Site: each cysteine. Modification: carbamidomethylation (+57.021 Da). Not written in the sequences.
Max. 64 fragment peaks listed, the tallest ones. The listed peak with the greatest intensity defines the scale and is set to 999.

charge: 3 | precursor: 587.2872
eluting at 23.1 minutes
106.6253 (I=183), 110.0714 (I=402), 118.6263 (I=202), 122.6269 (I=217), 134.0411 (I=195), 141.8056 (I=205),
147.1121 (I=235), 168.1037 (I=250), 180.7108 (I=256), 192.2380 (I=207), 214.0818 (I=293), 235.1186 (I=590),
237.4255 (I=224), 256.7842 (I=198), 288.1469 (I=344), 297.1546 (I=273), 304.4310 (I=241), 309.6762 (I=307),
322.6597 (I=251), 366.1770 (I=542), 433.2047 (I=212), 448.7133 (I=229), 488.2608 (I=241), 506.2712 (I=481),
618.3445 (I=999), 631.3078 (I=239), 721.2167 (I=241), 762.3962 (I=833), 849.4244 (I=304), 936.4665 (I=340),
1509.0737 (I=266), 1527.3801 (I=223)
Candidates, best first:
* HPASLSSSGSSGSPSSSIK	probable, 90%
Modifications: none; Cleavages seen: 8 of 18; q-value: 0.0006; Protein match: Protein TANC1 (Tanc1, Q0VGY8); Neutral mass: 1758.840 Da; Stretches of unproven order: H1-P2, A3-L5, S7-G9, G12-S13, P14-I18
Fragment assignments: 147.1121 y1, 618.3445 y6, 309.6762 y6 2+, 762.3962 y8, 849.4244 y9, 936.4665 y10, 235.1186 b2, 506.2712 b5, 297.1546 b6 2+, 288.1469 b3-H2O, 488.2608 b5-H2O, 110.0714 H immonium

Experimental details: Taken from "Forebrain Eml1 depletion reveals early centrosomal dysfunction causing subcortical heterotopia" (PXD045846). Source species: Mus musculus. Sample details: strain: Neuro2A; material: cells; genotype: BioID-EML1 wild type; treatment: biotin; dose: 0.05 mM; extract: streptavidin pull-down of biotinylated proteins. Cleaved with trypsin. The instrument was Q Exactive, and the fragmentation method was HCD.